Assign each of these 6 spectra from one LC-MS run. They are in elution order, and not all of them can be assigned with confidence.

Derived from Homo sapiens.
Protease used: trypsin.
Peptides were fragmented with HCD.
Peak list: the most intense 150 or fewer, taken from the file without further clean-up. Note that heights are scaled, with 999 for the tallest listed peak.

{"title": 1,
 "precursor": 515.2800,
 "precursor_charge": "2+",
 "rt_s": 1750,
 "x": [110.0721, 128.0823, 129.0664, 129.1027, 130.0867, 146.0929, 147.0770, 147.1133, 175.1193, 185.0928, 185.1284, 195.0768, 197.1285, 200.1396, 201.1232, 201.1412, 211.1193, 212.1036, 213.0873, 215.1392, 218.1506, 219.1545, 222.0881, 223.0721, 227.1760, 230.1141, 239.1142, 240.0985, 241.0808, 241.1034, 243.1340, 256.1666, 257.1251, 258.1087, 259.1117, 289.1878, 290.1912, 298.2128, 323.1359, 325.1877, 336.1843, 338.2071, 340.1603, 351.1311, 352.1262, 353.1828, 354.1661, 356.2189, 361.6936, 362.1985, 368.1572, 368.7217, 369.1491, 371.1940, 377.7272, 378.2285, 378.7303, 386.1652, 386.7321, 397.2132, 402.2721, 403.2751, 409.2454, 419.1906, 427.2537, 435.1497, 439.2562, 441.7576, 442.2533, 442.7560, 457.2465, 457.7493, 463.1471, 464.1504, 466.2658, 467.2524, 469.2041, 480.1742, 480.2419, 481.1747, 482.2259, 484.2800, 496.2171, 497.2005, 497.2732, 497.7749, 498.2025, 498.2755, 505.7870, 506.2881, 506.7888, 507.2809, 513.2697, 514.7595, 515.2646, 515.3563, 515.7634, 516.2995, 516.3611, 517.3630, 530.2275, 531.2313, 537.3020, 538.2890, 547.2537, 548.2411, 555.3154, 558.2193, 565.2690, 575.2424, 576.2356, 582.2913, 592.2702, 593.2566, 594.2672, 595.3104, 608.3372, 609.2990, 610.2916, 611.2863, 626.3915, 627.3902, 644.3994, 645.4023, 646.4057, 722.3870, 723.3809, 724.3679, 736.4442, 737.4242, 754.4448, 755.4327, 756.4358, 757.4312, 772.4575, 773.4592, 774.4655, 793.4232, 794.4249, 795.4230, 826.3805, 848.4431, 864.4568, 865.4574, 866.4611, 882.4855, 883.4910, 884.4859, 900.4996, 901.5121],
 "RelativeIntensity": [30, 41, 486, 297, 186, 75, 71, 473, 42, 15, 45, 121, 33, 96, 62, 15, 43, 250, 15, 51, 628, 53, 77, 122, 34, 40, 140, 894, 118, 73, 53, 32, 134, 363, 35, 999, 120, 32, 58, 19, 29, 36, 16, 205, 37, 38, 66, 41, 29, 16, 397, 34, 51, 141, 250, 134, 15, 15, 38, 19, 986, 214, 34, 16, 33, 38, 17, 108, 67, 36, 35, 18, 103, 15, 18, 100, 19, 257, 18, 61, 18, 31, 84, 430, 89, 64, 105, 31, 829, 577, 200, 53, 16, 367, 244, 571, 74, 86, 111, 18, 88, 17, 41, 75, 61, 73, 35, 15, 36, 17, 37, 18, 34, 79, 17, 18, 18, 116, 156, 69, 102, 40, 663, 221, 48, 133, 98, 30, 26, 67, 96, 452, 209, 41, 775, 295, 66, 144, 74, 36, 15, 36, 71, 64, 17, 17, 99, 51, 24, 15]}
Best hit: QQQEILAAK selected as M+1, probability 0.85 / none of these, probability 0.15
Theoretical neutral mass: 1027.5662 Da
Residues the ladder does not order: E4-I5
Interpreted peaks:
ion	m/z
y1-18	129.10
y1-17	130.09
y1	147.11
int. LA	185.13
y2-18	200.14
y2-17	201.12
y2-18+i	201.14
int. EI-28	215.14
y2	218.15
y2+i	219.15
int. IL	227.18
int. QE-28	230.11
b2-18	239.11
b2-17	240.10
b2-17+i	241.10
int. EI	243.13
int. LAA	256.17
b2	257.13
int. QE	258.11
int. QE+i	259.11
y3	289.19
y3+i	290.19
int. ILA	298.21
int. EIL-18	338.21
int. QEI-18	353.18
int. EIL	356.22
b3-17	368.16
int. QEI	371.19
y7-18^2	377.73
y7-18^2+i	378.23
y7-18^2+2i	378.73
int. QQE	386.17
y7^2	386.73
y4	402.27
y4+i	403.28
int. EILA	427.25
y8-18^2	441.76
y8-17^2	442.25
y8-17^2+i	442.76
int. QEIL	484.28
b4-18	496.22
b4-17	497.20
b4-17+i	498.20
precursor-18^2	505.79
precursor-18^2+i	506.29
precursor-18^2+2i	506.79
b5-18	609.30
y6-18	626.39
y6-18+i	627.39
y6	644.40
y6+i	645.40
y6+2i	646.41
b6-18	722.39
y7-18	754.44
y7-17	755.43
y7-17+i	756.44
y7	772.46
y7+i	773.46
y7+2i	774.47
b7-18	793.42
b7-18+i	794.42
b7-18+2i	795.42
b8-18	864.46
b8-18+i	865.46
b8-18+2i	866.46
y8-17	883.49

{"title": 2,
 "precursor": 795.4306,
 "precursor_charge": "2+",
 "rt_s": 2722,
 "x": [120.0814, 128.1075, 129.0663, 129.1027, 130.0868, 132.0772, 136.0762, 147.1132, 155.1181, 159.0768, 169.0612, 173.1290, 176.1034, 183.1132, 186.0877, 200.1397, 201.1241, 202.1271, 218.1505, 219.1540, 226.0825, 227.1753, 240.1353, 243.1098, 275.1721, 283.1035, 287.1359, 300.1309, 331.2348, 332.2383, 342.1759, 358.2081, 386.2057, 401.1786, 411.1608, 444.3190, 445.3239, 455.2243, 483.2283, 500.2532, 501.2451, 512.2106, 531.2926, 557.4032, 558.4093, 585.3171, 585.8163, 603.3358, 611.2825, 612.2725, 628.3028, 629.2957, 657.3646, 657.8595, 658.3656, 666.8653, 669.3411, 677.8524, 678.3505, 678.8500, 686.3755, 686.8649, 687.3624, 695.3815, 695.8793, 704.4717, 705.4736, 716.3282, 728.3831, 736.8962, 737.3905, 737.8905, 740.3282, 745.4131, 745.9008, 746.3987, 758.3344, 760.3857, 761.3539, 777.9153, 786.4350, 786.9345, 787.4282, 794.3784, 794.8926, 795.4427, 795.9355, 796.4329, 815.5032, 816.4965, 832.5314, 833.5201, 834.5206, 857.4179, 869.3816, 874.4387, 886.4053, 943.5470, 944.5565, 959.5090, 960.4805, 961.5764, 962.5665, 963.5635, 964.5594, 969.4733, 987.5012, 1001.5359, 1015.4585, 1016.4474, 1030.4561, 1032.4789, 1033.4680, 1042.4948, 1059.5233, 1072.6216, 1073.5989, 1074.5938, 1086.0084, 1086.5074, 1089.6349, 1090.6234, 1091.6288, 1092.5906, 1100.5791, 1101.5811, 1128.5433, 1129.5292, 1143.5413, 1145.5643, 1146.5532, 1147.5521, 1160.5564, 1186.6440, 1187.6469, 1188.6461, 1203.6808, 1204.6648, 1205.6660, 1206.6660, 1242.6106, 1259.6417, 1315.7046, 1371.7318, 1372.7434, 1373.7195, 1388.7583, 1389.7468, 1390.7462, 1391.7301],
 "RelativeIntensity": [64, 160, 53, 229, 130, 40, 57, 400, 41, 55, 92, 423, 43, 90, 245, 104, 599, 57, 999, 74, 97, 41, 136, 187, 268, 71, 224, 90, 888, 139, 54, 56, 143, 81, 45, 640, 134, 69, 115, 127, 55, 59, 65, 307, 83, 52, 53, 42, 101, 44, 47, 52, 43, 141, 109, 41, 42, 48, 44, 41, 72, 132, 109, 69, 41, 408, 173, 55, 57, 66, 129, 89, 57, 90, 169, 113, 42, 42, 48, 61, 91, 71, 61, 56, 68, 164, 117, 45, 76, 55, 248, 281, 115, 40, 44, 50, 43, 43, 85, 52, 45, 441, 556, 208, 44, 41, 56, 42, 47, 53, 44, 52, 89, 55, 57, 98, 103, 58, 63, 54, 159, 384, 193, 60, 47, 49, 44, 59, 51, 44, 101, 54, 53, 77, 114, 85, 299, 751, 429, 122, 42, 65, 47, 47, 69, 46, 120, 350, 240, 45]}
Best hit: VTGQNQEQ[Deamidated]FLLLAK, probability 0.80 / VTGQNQ[Deamidated]EQFLLLAK, probability 0.15
The peaks do not settle the modification site.
Interpreted peaks, assuming the first:
ion	m/z
F immonium	120.08
y1-18	129.10
y1-17	130.09
y1	147.11
int. TG	159.08
a2	173.13
b2-18	183.11
int. GQ	186.09
y2-18	200.14
b2	201.12
b2+i	202.13
y2	218.15
y2+i	219.15
int. LL	227.18
b3-18	240.14
int. QN	243.11
int. TGQ	287.14
int. GQN	300.13
y3	331.23
y3+i	332.24
a4	358.21
b4	386.21
int. TGQN	401.18
y4	444.32
y4+i	445.32
b5-17	483.23
b5	500.25
y5	557.40
y5+i	558.41
b6-17	611.28
b6	628.30
y11-18^2	657.86
y11-18^2+i	658.37
y11^2	666.87
y12-18^2	686.38
y12-17^2	686.86
y12-17^2+i	687.36
y12^2	695.38
y12^2+i	695.88
y6	704.47
y6+i	705.47
y13-18^2	736.90
y13-17^2	737.39
y13-17^2+i	737.89
b7-17	740.33
y13^2	745.90
y13^2+i	746.40
precursor-18^2	786.44
precursor-18^2+i	786.93
y7-17	816.50
y7	833.52
y7+i	834.52
b8-17	869.38
b8	886.41
y8-18	944.56
y8	962.57
y8+i	963.56
y8+2i	964.56
b9-18	1015.46
b9-17	1016.45
b9	1033.47
y9-18	1072.62
y9-17	1073.60
y9-17+i	1074.59
y9	1090.62
y9+i	1091.63
b10-18	1128.54
b10-17	1129.53
b10	1146.55
b10+i	1147.55
y10-18	1186.64
y10-17	1187.65
y10-17+i	1188.65
y10	1204.66
y10+i	1205.67
y10+2i	1206.67
b11-17	1242.61
b11	1259.64
y11-17	1315.70
y12-18	1371.73
b12	1372.74
y12	1389.75
y12+i	1390.75

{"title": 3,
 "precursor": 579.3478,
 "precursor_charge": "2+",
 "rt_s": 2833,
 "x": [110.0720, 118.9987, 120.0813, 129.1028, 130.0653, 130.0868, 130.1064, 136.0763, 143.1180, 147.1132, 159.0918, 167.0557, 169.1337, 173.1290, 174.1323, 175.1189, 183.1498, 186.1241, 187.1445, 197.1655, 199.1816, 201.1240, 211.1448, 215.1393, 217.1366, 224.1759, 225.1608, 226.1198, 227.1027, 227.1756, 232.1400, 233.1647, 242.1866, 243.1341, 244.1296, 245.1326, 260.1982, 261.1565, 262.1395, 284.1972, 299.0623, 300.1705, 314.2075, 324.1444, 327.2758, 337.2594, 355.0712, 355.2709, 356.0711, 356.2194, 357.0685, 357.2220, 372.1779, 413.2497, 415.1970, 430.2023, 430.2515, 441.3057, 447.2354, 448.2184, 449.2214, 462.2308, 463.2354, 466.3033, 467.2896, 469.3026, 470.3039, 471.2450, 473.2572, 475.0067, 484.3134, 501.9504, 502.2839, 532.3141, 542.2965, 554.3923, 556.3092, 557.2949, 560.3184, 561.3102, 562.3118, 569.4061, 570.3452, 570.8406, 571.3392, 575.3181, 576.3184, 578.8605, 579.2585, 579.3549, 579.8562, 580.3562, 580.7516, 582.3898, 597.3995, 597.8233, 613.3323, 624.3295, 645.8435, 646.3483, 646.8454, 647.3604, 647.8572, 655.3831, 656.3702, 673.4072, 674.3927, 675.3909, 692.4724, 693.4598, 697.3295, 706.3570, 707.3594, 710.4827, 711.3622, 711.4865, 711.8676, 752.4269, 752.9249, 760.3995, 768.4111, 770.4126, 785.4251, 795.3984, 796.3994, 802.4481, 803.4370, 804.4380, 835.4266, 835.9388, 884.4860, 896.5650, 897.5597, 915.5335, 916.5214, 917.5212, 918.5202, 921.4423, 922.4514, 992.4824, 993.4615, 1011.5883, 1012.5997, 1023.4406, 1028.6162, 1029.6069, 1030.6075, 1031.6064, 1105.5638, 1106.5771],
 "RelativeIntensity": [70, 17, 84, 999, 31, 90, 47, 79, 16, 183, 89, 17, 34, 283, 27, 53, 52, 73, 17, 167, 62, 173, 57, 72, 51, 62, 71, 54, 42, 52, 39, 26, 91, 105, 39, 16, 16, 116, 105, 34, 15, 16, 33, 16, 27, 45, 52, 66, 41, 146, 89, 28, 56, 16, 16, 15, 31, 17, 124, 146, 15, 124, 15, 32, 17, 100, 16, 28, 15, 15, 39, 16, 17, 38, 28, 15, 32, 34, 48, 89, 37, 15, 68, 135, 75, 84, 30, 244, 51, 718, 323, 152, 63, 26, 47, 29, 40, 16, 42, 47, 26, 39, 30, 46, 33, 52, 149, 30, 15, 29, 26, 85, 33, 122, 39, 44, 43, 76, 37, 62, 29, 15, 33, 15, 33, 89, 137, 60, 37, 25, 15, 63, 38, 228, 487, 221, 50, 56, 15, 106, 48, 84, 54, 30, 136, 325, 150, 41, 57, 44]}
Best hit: KLLELLWN[Deamidated]K, probability 0.99
Theoretical neutral mass: 1156.6856 Da
Precursor error: -3.9 ppm
Residues the ladder does not order: none
Interpreted peaks:
ion	m/z
y1-18	129.10
y1-17	130.09
y1-18+i	130.11
y1	147.11
W immonium	159.09
b2-18	224.18
b2-17	225.16
b2	242.19
y2-18	244.13
y2-18+i	245.13
y2	262.14
a3	327.28
b3-18	337.26
b3	355.27
int. LLE	356.22
int. LLE+i	357.22
int. LWN[Deamidated]	415.20
y3	448.22
y3+i	449.22
b4-18	466.30
b4-17	467.29
int. LLEL	469.30
int. LLEL+i	470.30
b4	484.31
int. ELLW	542.30
y4	561.31
y4+i	562.31
a5	569.41
precursor-18^2	570.35
precursor-17^2	570.84
precursor-17^2+i	571.34
precursor^2	579.35
precursor^2+i	579.86
precursor^2+2i	580.36
b5	597.40
y5	674.39
y5+i	675.39
b6-18	692.47
b6-17	693.46
b6	710.48
b6+i	711.49
y6-18	785.43
y6	803.44
y6+i	804.44
b7	896.57
y7	916.52
y7+i	917.52
y7+2i	918.52
b8	1011.59
b8+i	1012.60
y8	1029.61
y8+i	1030.61
y8+2i	1031.61

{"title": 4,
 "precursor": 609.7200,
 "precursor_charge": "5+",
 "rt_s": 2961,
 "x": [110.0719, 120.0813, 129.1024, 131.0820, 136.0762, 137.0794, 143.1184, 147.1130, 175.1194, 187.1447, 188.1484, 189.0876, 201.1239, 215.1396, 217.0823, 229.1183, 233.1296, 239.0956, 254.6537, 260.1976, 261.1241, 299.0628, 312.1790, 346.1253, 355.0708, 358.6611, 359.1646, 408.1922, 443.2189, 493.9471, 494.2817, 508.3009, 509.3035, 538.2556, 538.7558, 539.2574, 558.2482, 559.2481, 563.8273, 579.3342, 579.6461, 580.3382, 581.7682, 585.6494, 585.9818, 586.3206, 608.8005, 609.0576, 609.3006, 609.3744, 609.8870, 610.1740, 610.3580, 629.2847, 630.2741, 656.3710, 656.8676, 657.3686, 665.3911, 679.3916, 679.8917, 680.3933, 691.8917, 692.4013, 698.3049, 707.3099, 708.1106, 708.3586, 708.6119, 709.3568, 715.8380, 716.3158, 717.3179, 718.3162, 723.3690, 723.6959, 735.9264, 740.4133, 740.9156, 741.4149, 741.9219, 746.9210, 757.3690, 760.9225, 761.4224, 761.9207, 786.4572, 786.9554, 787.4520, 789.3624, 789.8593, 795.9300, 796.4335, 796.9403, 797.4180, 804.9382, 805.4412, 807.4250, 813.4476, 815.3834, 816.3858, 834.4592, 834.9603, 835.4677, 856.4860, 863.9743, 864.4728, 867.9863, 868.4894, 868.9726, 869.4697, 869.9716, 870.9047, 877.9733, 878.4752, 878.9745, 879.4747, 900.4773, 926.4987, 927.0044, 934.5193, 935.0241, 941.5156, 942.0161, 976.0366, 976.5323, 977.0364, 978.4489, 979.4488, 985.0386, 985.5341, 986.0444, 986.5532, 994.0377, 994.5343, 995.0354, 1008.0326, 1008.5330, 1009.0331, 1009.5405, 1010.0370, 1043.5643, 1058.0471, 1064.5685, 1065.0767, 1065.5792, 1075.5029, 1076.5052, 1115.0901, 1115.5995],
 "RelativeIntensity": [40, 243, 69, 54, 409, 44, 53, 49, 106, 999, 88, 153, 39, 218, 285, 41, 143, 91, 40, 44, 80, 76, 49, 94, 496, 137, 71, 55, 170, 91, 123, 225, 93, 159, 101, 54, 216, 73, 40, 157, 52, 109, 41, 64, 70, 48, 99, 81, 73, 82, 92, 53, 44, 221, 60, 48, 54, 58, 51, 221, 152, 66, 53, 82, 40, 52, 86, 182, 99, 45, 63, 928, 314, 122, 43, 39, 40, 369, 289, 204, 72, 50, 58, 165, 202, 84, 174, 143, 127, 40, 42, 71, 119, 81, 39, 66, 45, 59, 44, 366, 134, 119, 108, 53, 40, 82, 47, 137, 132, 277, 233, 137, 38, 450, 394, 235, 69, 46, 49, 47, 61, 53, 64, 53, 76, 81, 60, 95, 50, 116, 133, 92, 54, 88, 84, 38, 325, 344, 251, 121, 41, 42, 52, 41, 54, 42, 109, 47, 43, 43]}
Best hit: TLYTQIRNRALIQYFSPYVSADMHR selected as M+1, probability 0.90
Theoretical neutral mass: 3042.5498 Da
Residues the ladder does not order: T1-L2, Y3-R7, N8-Q13
Interpreted peaks:
ion	m/z
H immonium	110.07
F immonium	120.08
Y immonium	136.08
Y immonium+i	137.08
y1	175.12
a2	187.14
a2+i	188.15
b2	215.14
int. PY-28	233.13
int. PY	261.12
y2	312.18
y6^2	358.66
y6^2+i	359.16
y7^2	408.19
y3	443.22
y9^2	538.26
y9^2+i	538.76
y9^2+2i	539.26
y4	558.25
y4+i	559.25
y10^2	581.77
y5	629.28
b11-17^2	657.37
y6-18	698.30
y6	716.32
y6+i	717.32
y6+2i	718.32
y18^3	723.37
b13^2	786.46
b13^2+i	786.96
b13^2+2i	787.45
y7	815.38
y7+i	816.39
b14^2	867.99
b14^2+i	868.49
b15^2	941.52
b15^2+i	942.02
b16-18^2	976.04
b16-18^2+i	976.53
b16-18^2+2i	977.04
y8	978.45
y8+i	979.45
b16^2	985.04
b16^2+i	985.53
b16^2+2i	986.04
b16^2+3i	986.55
y9	1075.50
y9+i	1076.51
b18^2	1115.09
b18^2+i	1115.60

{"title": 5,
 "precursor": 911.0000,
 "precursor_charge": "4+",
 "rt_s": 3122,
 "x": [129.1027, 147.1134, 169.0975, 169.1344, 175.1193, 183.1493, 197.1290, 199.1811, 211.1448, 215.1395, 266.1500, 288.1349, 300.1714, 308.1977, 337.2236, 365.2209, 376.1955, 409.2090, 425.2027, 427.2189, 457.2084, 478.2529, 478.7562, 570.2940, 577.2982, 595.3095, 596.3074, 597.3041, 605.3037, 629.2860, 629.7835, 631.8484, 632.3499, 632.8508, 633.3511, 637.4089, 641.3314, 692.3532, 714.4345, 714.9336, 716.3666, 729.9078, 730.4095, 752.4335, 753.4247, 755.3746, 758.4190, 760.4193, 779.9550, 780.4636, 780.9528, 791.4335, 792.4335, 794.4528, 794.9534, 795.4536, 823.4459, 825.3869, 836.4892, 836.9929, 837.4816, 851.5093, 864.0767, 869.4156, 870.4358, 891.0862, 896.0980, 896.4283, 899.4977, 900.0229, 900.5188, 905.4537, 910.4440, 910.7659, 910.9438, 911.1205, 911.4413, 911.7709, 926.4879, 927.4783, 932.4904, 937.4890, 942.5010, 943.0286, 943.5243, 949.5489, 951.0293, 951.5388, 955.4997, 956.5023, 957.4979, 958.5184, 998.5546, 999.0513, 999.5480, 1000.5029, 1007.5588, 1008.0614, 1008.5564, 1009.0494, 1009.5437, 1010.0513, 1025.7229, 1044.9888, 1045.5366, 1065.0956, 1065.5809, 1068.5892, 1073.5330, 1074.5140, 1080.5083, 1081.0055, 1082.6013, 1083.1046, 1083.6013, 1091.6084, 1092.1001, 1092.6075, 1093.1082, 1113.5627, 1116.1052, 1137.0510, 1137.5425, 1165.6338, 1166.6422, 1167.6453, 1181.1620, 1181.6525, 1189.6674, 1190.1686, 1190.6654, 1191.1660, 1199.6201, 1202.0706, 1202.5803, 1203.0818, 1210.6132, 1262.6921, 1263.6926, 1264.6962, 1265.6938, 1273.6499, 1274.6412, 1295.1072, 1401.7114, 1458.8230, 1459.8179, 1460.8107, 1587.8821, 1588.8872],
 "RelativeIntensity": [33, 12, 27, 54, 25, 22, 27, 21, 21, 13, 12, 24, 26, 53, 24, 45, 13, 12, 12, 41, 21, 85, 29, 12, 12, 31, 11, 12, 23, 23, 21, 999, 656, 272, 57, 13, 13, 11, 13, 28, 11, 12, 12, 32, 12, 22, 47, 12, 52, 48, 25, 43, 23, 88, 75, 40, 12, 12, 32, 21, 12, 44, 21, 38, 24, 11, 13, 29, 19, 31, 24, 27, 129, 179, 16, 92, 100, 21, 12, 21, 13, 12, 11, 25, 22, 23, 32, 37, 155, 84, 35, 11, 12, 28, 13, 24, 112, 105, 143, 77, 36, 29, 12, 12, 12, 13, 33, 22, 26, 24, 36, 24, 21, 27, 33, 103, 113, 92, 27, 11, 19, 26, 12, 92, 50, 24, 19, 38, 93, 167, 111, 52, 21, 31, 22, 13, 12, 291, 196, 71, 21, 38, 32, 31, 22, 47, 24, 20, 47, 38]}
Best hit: KPVAGALDVSFNKFIPLSEPAPVPPIPNEQQLAR selected as M+1, probability 0.90
Theoretical neutral mass: 3638.9825 Da
Residues the ladder does not order: K1-L7, S10-I15, P16-S18, P20-A21, P27-A33
Interpreted peaks:
ion	m/z
int. PA	169.10
int. PV-28	169.13
y1	175.12
int. IP-28	183.15
int. PV	197.13
int. IP	211.14
int. PAP	266.15
b3-17	308.20
int. PAPV	365.22
int. PLSE	427.22
y8^2	478.25
y8^2+i	478.76
int. PLSEPA	595.31
int. PLSEPA+i	596.31
y11^2	631.85
y11^2+i	632.35
y11^2+2i	632.85
y11^2+3i	633.35
b7	637.41
y13^2	729.91
y13^2+i	730.41
b8	752.43
b22^3	760.42
b15^2	794.45
b15^2+i	794.95
b15^2+2i	795.45
b9	851.51
y8-18	937.49
b18^2	943.03
b18^2+i	943.52
y8	955.50
y8+i	956.50
y8+2i	957.50
b19-18^2	998.55
b19-17^2	999.05
b19-17^2+i	999.55
b19^2	1007.56
b19^2+i	1008.06
b19^2+2i	1008.56
b19^2+3i	1009.05
y9	1068.59
b21-18^2	1082.60
b21-18^2+i	1083.10
b21-18^2+2i	1083.60
b21^2	1091.61
y10	1165.63
y10+i	1166.64
y10+2i	1167.65
b23-17^2	1181.16
b12-18	1181.65
b23^2	1189.67
b23^2+i	1190.17
b23^2+2i	1190.67
b23^2+3i	1191.17
y11	1262.69
y11+i	1263.69
y11+2i	1264.70
y11+3i	1265.69
y13	1458.82
y13+i	1459.82
y13+2i	1460.81
b15	1587.88
b15+i	1588.89

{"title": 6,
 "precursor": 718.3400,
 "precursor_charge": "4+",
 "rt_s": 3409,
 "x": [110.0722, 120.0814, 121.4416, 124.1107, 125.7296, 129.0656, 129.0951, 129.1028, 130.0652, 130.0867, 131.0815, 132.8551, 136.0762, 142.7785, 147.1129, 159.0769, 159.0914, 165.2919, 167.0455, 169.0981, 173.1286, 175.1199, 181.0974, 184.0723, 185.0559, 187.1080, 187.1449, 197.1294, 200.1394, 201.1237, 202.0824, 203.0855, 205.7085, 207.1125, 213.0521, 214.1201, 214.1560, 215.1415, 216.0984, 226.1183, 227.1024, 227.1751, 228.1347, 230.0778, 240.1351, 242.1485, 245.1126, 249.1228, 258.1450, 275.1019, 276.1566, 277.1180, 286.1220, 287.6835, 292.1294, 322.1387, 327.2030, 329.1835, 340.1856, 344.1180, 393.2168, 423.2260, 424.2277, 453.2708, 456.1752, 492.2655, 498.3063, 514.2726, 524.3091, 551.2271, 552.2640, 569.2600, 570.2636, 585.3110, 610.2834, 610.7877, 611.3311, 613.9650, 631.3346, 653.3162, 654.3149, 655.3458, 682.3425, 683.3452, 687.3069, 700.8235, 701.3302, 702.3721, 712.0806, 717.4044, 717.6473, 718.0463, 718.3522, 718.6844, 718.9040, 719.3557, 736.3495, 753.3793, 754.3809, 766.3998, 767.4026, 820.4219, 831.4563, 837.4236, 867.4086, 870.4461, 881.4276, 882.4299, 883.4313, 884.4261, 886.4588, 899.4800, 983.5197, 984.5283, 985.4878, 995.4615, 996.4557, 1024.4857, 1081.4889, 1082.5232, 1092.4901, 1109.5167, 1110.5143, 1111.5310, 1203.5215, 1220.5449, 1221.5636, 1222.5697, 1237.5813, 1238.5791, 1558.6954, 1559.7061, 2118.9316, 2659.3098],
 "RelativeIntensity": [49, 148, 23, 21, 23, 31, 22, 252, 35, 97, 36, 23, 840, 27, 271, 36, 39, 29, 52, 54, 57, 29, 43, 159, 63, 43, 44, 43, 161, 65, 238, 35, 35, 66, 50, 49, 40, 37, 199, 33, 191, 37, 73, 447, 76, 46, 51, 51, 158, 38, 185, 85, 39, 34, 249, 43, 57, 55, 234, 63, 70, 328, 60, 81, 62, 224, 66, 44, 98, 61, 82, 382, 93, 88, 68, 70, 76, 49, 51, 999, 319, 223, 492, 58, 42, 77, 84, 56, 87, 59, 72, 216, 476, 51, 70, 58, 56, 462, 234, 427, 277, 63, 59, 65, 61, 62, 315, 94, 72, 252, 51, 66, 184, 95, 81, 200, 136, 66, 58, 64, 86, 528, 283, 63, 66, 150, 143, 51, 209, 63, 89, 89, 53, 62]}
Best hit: NDPEILAMTN[Deamidated]LVSAYQNNDITEFEK, probability 0.85 / NDPEILAMTNLVSAYQNNDITEFEK selected as M+1, probability 0.15
Deamidation and a 13C precursor both add about 1 Da.
Theoretical neutral mass: 2869.3328 Da
Precursor error: -0.7 ppm
Residues the ladder does not order: N1-D2, P3-E4, T9-V12
Interpreted peaks, assuming the first:
ion	m/z
F immonium	120.08
y1-18	129.10
y1-17	130.09
int. SA-28	131.08
Y immonium	136.08
y1	147.11
int. SA	159.08
int. VS-18	169.10
int. VS	187.11
int. IT-28	187.14
int. IT-18	197.13
a2	202.08
int. AM	203.09
b2-17	213.05
int. IT	215.14
int. PE	227.10
int. IL	227.18
b2	230.08
int. EF-28	249.12
y2-18	258.15
y2	276.16
int. EF	277.12
int. YQ	292.13
int. SAY	322.14
int. PEI	340.19
y3	423.23
y3+i	424.23
int. PEIL	453.27
b4	456.18
int. PEILA	524.31
y4	552.26
b5	569.26
b5+i	570.26
y10-18^2	610.28
y10-18^2+i	610.79
y5	653.32
y5+i	654.31
int. PEILAM	655.35
b6	682.34
b6+i	683.35
y11^2	700.82
y11^2+i	701.33
y12^2	736.35
b7	753.38
b7+i	754.38
y6	766.40
y6+i	767.40
y7	881.43
y7+i	882.43
y7+2i	883.43
b8	884.43
y8	995.46
y9-17	1092.49
y9	1109.52
y9+i	1110.51
y10-17	1220.54
y10	1237.58
y10+i	1238.58
y13	1558.70
y13+i	1559.71